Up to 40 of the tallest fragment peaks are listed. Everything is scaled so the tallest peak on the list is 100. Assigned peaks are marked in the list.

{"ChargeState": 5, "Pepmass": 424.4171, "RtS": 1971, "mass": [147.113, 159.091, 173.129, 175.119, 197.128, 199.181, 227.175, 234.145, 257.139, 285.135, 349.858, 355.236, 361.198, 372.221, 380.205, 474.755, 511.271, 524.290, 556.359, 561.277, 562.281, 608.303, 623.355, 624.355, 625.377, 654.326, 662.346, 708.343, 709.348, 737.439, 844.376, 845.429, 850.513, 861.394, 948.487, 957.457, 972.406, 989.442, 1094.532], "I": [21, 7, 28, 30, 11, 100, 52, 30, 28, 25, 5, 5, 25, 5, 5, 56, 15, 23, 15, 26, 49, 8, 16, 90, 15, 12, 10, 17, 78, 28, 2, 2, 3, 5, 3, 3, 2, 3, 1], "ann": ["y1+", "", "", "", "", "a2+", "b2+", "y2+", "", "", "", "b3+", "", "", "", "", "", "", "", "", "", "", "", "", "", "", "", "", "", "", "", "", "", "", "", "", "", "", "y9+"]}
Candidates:
1) LIQDPETVQHLDRHSDSK - highly likely
Mods: none; Chemical formula: C89H144N28O32; Monoisotopic mass: 2117.0501 Da; Error: -0.5 ppm; Matched intensity: 24%; Cleavages seen: 5 of 17; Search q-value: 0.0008; Source protein: Serine-protein kinase ATM (Atm, Q62388); Protein positions: 33-50; Protein's organism: Mus musculus; Precursor neutral mass: 2117.049 Da

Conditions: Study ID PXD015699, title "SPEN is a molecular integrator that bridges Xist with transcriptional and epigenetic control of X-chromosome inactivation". Organism: Mus musculus. Digest: trypsin. MS/MS on Q Exactive HF-X, fragmentation by HCD.